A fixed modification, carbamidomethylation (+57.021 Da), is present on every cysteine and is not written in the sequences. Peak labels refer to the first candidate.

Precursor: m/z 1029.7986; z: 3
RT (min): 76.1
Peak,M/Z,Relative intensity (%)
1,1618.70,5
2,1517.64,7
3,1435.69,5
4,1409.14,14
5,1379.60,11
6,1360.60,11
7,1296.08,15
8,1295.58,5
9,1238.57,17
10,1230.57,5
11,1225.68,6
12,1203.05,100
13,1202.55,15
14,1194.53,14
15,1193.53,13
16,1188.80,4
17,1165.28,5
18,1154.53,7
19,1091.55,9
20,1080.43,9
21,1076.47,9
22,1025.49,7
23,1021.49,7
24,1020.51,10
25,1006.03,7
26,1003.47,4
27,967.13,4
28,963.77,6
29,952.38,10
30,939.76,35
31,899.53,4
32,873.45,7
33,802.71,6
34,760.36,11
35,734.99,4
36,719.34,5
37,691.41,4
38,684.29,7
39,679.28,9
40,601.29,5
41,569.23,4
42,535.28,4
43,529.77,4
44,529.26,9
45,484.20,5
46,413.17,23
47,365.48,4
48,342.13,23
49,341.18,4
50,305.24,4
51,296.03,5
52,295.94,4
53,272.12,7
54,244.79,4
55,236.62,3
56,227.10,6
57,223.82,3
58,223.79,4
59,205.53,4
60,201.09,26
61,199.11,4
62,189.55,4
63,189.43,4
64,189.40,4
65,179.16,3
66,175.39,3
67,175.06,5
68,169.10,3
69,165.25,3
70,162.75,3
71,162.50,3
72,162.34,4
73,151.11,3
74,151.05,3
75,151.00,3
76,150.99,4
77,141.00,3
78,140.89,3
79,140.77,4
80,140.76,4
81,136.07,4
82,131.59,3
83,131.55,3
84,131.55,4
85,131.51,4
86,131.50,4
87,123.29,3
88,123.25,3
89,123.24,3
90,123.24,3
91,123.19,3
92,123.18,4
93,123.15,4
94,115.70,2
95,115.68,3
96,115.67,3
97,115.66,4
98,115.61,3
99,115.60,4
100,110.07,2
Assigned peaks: 679.28 is y6, 952.38 is y9 +GTD, 1080.43 is y10 +Q, 1193.53 is y11 +L, 1379.60 is y12 +W, 1202.55 is y21²⁺, 1295.58 is y23²⁺ +DA, 201.09 is b2 +AE, 272.12 is b3 +A, 684.29 is b7, 1194.53 is b12, 110.07 is immonium H, 136.07 is immonium Y, 1296.08 is y23²⁺ M+1
Suggested sequence: AEAPEDAPGVQELYTHWLQGTDSECAGR
Probability correct: 90%
Modifications: only the fixed ones
Formula: C131H195N37O48S
Precursor error: +2.1 ppm
Backbone bonds with an ion: 10 of 27
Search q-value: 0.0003
Protein match: Cytosolic iron-sulfur assembly component 3 (CIAO3, Q9H6Q4)
Residues: 429-456
Taxon: Homo sapiens
Precursor neutral mass: 3086.374 Da
Order not fixed by the main ion series: A1-E2, P4-E5, D6-A7, P8-E12, L13-H16, G20-D22, S23-R28

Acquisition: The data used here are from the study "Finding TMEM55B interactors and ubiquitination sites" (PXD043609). Source species: Homo sapiens. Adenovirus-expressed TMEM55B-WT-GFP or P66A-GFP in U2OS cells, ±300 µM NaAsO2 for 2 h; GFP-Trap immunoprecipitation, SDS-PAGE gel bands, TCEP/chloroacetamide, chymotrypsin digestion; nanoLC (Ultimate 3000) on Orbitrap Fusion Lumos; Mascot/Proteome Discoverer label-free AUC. Instrument and fragmentation method: Orbitrap Fusion Lumos, HCD.